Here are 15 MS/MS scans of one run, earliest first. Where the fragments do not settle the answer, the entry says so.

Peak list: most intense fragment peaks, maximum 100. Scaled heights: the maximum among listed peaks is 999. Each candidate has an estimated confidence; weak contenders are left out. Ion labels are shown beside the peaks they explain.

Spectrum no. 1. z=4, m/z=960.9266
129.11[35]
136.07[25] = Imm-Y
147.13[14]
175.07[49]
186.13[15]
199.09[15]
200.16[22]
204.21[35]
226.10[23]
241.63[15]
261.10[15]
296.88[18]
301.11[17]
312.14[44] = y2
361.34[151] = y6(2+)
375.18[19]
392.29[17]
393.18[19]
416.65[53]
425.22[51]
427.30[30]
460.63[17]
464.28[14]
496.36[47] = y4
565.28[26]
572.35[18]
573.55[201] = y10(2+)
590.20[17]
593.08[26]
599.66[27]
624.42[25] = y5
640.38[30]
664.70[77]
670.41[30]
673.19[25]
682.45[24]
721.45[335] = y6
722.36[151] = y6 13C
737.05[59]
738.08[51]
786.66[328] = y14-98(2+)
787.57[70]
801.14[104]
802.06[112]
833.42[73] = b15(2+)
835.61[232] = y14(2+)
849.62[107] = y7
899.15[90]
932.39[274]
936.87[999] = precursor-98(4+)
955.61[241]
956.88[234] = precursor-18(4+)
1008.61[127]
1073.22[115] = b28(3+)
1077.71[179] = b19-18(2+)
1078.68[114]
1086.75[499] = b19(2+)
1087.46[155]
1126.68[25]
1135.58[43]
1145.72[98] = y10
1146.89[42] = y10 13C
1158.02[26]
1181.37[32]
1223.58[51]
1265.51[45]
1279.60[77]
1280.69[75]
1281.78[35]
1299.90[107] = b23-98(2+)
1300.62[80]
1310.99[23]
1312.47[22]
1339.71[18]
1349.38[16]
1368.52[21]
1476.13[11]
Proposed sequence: SSEPVREDSSGMHHENQTYPPYS(+79.97)PQAQPQAIHR
Reliability: highly likely, 90%
Modified residues: phosphorylation on S23; Molecular formula: C159H239N50O58PS; Calculated monoisotopic mass: 3839.6748 Da; Precursor mass error: +0.7 ppm; Matched intensity: 59%; Protein's organism: Mus musculus

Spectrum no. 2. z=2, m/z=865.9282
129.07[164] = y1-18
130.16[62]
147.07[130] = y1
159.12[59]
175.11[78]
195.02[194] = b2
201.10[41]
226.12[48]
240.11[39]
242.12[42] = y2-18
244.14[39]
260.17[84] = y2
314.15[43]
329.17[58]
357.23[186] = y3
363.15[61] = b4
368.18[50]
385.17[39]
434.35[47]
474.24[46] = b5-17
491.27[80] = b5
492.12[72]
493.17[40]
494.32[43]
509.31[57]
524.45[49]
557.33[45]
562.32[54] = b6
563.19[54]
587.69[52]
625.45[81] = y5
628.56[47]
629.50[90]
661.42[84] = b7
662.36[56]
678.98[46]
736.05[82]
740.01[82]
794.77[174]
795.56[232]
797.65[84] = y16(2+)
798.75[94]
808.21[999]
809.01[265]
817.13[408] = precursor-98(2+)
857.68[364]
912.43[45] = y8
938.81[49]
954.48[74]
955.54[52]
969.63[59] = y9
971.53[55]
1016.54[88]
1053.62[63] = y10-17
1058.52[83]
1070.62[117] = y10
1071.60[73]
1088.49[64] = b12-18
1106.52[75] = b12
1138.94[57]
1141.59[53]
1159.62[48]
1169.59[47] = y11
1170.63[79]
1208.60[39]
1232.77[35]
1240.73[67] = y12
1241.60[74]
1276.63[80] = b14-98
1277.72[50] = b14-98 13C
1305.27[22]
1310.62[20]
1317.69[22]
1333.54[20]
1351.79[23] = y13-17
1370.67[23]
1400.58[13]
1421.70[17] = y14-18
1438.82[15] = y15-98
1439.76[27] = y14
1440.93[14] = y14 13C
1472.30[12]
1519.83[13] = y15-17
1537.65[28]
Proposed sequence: HGPAQAVTGTSVTS(+79.97)PIK
Reliability: highly likely, 95%
Modified residues: phosphorylation on S14; Molecular formula: C71H120N21O27P; Calculated monoisotopic mass: 1729.8400 Da; Precursor mass error: +1.1 ppm; Matched intensity: 35%; Protein's organism: Mus musculus

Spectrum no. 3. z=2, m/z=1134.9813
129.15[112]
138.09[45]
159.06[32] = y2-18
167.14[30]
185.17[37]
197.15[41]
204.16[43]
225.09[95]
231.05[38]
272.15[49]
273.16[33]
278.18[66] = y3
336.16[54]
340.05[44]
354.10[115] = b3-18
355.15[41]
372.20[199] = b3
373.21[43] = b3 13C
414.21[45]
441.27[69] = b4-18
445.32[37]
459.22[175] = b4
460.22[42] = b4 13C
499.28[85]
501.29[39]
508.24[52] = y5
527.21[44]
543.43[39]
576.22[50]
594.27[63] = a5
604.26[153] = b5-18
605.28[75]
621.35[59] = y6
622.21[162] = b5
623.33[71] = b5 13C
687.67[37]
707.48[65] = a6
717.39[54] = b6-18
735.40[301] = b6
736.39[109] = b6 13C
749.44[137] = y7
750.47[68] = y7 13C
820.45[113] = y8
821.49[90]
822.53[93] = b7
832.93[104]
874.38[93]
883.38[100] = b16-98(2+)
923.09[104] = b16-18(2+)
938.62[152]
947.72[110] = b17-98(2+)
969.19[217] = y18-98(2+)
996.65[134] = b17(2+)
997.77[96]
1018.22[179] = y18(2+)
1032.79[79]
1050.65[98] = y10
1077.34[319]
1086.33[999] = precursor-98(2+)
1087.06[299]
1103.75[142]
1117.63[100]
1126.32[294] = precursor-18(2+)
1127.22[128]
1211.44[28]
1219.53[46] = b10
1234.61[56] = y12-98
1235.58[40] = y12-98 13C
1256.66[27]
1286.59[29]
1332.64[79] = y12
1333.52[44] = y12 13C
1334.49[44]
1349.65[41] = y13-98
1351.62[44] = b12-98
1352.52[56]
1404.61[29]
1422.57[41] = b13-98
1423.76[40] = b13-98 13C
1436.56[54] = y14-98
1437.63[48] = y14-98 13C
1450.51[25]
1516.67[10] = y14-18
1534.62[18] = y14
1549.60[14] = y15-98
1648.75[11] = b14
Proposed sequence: FSHSYLSDS(+79.97)DTEAKLTETSA
Reliability: more likely than not, 65%
Competing matches: FSHSYLS(+79.97)DSDTEAKLTETSA - less likely, 20%
Same sequence; the site is what is uncertain.
Protein's organism: Mus musculus

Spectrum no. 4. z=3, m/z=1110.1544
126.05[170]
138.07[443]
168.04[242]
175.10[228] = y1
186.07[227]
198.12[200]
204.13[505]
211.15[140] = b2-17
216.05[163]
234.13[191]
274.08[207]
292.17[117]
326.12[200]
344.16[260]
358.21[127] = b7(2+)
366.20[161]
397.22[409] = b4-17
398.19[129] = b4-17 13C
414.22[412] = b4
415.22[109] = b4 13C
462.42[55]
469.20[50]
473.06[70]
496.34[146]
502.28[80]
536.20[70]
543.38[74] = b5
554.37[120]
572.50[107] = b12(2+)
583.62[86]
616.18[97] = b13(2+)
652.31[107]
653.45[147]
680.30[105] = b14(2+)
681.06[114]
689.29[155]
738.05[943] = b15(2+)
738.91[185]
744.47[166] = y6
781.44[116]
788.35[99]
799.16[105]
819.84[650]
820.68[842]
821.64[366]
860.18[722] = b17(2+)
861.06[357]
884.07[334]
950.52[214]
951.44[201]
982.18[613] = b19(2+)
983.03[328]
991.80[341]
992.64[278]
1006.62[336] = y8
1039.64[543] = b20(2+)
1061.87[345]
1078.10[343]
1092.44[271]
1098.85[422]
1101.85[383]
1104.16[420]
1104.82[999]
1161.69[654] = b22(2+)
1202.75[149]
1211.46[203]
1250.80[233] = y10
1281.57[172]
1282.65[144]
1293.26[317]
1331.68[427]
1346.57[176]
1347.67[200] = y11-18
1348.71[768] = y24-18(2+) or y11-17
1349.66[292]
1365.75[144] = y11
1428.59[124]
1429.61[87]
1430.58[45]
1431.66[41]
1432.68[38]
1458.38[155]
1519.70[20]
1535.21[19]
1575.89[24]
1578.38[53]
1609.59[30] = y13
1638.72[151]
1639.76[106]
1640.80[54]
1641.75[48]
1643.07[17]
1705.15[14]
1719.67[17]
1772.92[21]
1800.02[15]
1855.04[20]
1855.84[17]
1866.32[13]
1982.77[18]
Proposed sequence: ARADEATAGGSRSEDEDEDDEDYVPYVPLR via the M+1 peak
Reliability: less likely, 35%

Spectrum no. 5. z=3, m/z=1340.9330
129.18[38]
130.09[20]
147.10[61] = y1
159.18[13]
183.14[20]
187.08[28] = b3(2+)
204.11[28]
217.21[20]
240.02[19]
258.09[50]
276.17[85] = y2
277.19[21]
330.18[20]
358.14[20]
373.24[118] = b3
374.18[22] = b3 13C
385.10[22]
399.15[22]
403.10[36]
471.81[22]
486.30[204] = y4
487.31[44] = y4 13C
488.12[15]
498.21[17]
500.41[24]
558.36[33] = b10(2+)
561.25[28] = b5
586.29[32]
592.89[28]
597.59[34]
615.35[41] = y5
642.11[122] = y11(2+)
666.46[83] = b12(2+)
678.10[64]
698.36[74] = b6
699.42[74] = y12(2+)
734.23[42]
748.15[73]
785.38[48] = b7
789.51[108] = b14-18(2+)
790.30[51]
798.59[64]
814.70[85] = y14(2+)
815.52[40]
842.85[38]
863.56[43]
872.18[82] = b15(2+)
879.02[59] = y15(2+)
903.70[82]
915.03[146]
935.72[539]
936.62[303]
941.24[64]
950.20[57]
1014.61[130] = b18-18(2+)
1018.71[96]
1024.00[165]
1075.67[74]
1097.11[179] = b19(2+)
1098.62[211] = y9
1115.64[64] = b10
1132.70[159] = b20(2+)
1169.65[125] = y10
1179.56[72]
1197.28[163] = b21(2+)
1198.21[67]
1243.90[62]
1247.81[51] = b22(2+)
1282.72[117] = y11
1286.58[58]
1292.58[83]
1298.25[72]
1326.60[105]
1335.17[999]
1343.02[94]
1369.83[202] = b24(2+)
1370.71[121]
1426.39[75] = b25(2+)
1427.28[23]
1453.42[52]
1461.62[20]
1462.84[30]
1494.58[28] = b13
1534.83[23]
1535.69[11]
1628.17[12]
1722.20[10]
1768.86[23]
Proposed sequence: RTDSTHSSNESEYTFSSEFAETEDIAPRTEEPIEK via the M+1 peak
Reliability: highly likely, 85%
Modified residues: none; Molecular formula: C169H255N45O69; Calculated monoisotopic mass: 4018.7828 Da; Matched intensity: 40%; Protein's organism: Mus musculus

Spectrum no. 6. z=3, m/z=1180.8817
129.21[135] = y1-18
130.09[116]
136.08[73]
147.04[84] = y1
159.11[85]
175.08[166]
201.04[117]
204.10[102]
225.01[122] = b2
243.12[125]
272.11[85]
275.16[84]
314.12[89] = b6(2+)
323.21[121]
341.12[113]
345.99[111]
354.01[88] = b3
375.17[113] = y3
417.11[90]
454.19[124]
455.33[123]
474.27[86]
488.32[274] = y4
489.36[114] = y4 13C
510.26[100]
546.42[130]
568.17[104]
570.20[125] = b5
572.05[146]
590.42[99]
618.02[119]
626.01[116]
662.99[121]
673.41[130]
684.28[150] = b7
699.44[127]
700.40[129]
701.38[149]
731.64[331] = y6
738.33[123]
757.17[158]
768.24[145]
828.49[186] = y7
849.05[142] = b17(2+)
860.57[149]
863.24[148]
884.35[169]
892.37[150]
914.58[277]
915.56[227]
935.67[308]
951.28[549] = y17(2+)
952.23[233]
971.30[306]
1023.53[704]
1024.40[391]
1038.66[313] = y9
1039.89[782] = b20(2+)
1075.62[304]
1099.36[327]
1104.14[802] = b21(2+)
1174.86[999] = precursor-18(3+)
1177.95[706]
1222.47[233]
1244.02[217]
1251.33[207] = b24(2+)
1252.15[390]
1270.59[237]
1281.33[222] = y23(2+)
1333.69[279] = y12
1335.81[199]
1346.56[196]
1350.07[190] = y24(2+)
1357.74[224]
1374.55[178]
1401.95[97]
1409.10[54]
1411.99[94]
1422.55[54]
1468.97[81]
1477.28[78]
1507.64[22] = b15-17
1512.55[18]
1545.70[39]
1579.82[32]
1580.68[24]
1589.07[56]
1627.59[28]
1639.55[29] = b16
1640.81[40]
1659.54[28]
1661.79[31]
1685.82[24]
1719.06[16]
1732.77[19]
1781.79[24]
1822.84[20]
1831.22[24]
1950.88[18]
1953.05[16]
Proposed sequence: SHETDGGSAHGDEEDDGPHFEPVVPLPDKIEVK via the M+1 peak
Reliability: almost certain, 99%
Modified residues: none; Molecular formula: C152H227N41O57; Calculated monoisotopic mass: 3538.6124 Da; Matched intensity: 37%; Protein's organism: Mus musculus

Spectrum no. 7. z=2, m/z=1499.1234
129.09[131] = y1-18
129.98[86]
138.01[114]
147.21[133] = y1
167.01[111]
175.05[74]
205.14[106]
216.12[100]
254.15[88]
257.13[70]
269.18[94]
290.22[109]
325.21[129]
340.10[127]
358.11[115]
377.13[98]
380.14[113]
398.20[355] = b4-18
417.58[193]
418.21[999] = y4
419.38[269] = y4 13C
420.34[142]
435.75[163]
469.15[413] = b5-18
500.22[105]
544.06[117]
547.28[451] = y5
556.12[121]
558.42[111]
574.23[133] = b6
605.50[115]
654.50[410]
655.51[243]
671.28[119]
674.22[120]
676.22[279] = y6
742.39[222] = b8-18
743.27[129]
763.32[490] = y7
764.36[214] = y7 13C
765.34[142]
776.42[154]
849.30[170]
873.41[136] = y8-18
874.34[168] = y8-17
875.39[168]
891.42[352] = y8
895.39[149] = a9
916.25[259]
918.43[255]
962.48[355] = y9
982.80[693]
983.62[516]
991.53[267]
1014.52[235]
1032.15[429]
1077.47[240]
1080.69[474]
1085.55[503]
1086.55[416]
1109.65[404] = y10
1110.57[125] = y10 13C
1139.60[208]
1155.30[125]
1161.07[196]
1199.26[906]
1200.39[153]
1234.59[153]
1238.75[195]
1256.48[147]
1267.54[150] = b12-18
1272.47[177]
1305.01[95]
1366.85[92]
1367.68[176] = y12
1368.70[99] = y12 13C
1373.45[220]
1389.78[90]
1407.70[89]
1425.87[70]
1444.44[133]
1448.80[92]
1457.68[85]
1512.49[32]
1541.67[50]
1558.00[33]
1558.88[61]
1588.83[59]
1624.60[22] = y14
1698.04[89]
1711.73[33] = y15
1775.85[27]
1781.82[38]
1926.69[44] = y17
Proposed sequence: EGTQASEGYFSQSQEEEFAQSEEPCAK via the M+1 peak
Reliability: almost certain, 99%
Modified residues: none; Molecular formula: C125H182N32O52S; Calculated monoisotopic mass: 2995.2302 Da; Matched intensity: 34%; Protein's organism: Mus musculus

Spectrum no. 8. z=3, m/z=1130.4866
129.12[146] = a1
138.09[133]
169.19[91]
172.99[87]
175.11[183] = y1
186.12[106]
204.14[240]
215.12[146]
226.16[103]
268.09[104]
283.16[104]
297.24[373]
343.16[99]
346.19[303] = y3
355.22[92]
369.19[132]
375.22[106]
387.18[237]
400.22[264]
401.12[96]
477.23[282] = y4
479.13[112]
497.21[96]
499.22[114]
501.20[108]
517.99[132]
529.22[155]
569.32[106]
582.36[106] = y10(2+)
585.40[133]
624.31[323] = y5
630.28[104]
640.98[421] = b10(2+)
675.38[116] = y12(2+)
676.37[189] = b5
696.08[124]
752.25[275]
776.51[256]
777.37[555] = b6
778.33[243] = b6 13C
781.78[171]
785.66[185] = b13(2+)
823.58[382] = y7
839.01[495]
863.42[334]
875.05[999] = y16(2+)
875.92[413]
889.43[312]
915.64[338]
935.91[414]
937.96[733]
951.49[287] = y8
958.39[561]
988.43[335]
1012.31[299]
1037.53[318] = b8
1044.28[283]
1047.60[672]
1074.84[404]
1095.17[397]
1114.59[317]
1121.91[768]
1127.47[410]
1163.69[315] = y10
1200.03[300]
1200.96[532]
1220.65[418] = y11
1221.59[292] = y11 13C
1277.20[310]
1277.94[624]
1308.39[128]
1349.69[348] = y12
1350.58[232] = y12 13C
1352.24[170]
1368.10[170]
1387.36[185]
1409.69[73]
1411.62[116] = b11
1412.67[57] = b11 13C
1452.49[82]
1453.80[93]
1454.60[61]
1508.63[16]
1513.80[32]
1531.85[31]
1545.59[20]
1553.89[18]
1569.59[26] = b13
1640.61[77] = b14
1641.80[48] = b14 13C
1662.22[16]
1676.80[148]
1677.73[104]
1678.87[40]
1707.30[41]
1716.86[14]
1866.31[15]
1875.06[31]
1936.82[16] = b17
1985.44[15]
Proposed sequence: REFQDTPYNEMTGAPAQCEGPDQAQFMGNR via the M+1 peak
Reliability: almost certain, 98%
Modified residues: none; Molecular formula: C141H210N42O50S3; Calculated monoisotopic mass: 3387.4343 Da; Matched intensity: 32%; Protein's organism: Mus musculus

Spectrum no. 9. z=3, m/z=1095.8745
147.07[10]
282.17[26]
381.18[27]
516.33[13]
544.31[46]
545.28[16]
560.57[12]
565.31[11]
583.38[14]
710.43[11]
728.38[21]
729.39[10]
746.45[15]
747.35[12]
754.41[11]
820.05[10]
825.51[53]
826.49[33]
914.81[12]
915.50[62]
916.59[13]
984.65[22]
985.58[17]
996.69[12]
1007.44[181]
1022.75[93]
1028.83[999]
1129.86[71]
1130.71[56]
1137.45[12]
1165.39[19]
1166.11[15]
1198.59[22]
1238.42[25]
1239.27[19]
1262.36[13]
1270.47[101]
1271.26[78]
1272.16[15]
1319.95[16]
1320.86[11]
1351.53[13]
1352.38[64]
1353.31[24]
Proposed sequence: none found

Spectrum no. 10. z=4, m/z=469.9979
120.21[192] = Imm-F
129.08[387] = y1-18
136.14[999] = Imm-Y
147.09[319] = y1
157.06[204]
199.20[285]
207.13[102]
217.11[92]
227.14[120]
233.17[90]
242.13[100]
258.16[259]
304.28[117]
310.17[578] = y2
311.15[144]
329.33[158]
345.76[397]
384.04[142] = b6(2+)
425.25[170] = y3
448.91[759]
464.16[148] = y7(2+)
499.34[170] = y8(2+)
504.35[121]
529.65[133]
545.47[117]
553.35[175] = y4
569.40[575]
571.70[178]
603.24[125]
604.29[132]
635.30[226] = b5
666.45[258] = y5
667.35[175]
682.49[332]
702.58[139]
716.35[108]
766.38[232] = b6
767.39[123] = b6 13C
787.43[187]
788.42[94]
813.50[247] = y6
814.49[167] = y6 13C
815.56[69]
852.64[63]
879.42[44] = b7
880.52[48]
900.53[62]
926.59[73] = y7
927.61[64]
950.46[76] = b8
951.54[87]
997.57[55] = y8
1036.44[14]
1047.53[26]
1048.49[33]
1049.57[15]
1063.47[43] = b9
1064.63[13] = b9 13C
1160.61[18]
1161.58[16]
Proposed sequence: YGREEMLALFLKDYK via the M+1 peak
Reliability: almost certain, 99%
Modified residues: none; Molecular formula: C87H134N20O24S; Calculated monoisotopic mass: 1874.9601 Da; Matched intensity: 46%; Protein's organism: Mus musculus

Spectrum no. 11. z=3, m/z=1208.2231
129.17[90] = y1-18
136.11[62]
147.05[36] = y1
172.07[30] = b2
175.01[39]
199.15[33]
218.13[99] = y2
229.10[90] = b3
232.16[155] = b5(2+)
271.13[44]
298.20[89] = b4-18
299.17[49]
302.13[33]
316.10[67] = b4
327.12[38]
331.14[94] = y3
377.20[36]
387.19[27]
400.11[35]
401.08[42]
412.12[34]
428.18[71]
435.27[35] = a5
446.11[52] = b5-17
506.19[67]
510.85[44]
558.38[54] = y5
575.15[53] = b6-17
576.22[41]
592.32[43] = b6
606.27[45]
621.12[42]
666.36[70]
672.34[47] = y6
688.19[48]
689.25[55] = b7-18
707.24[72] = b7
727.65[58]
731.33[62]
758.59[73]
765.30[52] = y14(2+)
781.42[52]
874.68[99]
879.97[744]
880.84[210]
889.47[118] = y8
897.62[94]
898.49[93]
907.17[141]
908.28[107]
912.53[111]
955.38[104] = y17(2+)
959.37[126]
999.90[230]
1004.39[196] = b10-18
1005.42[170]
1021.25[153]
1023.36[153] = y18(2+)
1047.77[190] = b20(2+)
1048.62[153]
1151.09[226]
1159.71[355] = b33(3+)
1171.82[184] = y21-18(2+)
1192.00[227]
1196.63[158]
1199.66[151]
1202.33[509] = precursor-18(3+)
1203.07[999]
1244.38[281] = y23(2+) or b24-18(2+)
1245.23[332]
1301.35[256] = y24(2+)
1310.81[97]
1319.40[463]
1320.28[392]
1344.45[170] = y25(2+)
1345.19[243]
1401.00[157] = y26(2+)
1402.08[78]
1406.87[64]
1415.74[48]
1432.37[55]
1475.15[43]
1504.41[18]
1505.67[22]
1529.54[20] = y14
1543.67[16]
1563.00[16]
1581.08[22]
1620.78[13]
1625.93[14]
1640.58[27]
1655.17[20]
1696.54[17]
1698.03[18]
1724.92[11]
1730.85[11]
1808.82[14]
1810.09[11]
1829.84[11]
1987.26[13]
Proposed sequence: NGGSFEDDLSLGAEANHLHEPDAQ(+0.98)VENCNNILAK
Reliability: more likely than not, 80%
Competing matches: NGGSFEDDLSLGAEANHLHEPDAQVENCNNILAK via the M+1 peak - less likely, 5%
The extra dalton could be deamidation or an isotope peak.
Protein's organism: Mus musculus

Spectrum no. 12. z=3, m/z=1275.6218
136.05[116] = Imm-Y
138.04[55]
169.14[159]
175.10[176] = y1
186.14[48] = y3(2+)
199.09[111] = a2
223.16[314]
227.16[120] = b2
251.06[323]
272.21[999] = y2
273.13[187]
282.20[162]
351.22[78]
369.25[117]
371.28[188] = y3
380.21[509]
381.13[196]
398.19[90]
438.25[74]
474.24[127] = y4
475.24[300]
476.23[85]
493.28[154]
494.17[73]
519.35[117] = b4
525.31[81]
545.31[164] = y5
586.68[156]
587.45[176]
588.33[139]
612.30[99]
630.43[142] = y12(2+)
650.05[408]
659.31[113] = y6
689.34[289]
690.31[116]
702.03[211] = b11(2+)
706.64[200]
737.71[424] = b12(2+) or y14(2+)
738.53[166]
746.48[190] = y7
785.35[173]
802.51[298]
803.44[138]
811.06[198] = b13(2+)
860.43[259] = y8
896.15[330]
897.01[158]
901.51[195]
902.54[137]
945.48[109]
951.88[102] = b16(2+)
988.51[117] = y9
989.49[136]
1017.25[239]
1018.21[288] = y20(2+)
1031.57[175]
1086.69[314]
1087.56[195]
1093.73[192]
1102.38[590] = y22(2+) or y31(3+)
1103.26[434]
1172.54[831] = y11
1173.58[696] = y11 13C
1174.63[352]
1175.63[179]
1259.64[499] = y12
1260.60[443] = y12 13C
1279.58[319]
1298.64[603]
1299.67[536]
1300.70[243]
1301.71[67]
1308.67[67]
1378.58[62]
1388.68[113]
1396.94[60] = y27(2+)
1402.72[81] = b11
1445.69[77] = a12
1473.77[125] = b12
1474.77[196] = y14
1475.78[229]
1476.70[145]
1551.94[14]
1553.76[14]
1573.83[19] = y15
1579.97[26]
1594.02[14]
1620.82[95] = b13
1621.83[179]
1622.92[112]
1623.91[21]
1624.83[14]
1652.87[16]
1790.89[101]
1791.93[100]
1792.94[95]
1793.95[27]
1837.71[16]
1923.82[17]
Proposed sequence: LLYEIQNRDEQAFPALSSSSVSQSPSQNSNACVPR via the M+2 peak
Reliability: almost certain, 98%
Modified residues: none; Molecular formula: C161H256N48O58S; Calculated monoisotopic mass: 3821.8279 Da; Matched intensity: 41%; Protein's organism: Mus musculus

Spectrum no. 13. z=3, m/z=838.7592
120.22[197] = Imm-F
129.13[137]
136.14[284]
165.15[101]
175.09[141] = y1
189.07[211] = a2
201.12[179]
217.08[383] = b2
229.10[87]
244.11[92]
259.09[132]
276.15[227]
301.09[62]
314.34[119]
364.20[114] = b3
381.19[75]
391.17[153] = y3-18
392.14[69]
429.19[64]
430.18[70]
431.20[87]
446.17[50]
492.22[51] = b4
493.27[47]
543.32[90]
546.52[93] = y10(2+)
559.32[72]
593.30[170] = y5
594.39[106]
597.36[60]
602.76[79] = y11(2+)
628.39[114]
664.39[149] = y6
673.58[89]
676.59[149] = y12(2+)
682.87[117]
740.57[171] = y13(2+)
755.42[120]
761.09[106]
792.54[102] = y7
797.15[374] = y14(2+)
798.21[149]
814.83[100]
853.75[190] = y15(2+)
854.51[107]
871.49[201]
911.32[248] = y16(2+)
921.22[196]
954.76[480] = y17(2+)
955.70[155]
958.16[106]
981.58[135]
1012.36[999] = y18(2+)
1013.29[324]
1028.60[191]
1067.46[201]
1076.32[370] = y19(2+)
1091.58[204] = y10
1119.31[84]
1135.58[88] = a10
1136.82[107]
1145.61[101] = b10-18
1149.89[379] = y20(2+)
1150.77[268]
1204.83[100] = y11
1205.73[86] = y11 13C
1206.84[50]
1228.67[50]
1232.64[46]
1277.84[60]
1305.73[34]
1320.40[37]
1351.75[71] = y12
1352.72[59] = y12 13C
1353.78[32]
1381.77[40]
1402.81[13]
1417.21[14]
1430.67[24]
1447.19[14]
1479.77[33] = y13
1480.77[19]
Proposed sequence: SEFQDSDLLQFLGLEKAPSPHR
Reliability: almost certain, 99%
Modified residues: none; Molecular formula: C112H172N30O36; Calculated monoisotopic mass: 2513.2551 Da; Precursor mass error: +0.3 ppm; Matched intensity: 52%; Protein's organism: Mus musculus

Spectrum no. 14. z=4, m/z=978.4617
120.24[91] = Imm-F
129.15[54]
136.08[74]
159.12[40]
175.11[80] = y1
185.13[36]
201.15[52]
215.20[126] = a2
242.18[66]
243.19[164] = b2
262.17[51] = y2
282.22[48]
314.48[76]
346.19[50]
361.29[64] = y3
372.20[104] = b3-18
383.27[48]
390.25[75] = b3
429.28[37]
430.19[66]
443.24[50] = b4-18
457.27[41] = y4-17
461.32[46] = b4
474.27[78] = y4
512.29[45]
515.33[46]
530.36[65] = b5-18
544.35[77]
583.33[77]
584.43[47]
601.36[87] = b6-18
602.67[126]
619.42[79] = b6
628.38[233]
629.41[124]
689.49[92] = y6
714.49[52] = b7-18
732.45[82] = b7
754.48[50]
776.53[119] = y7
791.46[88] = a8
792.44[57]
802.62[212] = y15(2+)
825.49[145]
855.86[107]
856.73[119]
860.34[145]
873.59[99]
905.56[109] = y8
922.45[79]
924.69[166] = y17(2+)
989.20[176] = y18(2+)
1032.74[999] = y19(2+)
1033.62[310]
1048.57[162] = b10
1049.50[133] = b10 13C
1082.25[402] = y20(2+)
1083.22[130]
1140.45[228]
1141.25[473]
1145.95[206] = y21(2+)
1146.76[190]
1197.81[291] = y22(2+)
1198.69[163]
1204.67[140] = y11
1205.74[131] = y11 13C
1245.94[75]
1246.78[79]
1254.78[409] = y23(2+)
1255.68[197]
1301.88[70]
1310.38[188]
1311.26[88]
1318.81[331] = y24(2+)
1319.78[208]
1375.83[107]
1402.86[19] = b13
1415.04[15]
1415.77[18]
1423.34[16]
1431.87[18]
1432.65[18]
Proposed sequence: ELFASALSNDLLQNCQVSEEDGRGEPAMESSQIVSR via the M+1 peak
Reliability: highly likely, 90%
Modified residues: none; Molecular formula: C161H261N47O62S2; Calculated monoisotopic mass: 3908.8157 Da; Matched intensity: 53%; Protein's organism: Mus musculus

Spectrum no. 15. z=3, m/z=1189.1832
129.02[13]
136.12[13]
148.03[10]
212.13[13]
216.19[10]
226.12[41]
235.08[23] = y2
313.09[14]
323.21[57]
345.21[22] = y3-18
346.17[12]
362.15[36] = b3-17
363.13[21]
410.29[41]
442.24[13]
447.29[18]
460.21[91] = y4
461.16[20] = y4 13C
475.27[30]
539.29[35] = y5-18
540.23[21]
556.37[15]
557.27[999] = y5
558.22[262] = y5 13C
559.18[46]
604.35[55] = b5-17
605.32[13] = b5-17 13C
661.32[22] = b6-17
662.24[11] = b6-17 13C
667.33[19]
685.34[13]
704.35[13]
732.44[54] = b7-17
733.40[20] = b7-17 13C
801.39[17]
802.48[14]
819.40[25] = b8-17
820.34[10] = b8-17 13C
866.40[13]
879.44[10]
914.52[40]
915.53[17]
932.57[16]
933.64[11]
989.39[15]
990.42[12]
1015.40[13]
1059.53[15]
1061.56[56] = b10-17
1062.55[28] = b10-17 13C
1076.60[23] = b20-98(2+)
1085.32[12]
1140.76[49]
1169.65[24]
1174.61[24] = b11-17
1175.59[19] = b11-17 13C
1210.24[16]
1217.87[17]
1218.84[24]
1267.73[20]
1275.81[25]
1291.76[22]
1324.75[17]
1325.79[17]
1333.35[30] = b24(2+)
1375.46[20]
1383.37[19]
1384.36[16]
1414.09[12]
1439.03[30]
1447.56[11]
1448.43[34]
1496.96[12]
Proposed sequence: QLHIEGASLELS(+79.97)DDDTESKTSDVNDTQPPQSE
Reliability: less likely, 35%
Competing matches: QLHIEGASLELSDDDTES(+79.97)KTSDVNDTQPPQSE - less likely, 15%; QLHIEGASLELSDDDTESKTS(+79.97)DVNDTQPPQSE - less likely, 15%; QLHIEGASLELSDDDTESKT(+79.97)SDVNDTQPPQSE - less likely, 5%
Same sequence; the site is what is uncertain.

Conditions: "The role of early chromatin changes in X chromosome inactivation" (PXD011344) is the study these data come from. Sample source (organism): Mus musculus. Conditions of this sample: strain: TX1072 female embryonic stem cell line or derived clone; material: embryonic stem cell nuclear extract; extract: anti-FLAG immunoprecipitation, on-bead digest. Enzyme: trypsin. Spectra were acquired by HCD fragmentation; the instrument was Orbitrap Fusion. Fragment tolerance: 0.5 m/z.